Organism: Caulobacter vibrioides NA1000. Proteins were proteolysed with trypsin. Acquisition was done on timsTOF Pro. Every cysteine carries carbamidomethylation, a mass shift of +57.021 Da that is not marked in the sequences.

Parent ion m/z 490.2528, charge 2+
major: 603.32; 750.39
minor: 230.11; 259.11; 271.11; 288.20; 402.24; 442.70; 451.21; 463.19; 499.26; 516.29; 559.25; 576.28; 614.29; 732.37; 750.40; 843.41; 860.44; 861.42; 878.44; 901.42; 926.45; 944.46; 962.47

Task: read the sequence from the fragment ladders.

Precursor m/z = 490.2528, charge = 2+, neutral mass = 978.491 Da.

The y ladder begins at 19.018 (water plus a proton) and is read from the C-terminus:
y2 288.20: +269.18 = a mass that would fit L/I + R
y3 402.24: +114.04 = N
y4 516.29: +114.05 = N
y5 603.32: +87.03 = S
y6 750.39: +147.07 = F
y7 878.44: +128.05 = Q
Going from the last y ion to the whole peptide (MH+): 101.06 = T

What the steps support is TQFSNN[gap 269.18]; they leave the rest open.

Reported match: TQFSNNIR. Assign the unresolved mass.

IR accounts for the 269.18 gap (calc. 269.185).
Whole peptide: calculated 978.488 Da, measured 978.491.

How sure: 0.99
Peak identities: 230.11 = b2, 288.20 = y2, 402.24 = y3, 463.19 = int FSNN, 499.26 = y4-NH3, 516.29 = y4, 603.32 = y5, 732.37 = y6-H2O, 750.39 = y6, 860.44 = y7-H2O, 861.42 = y7-NH3, 878.44 = y7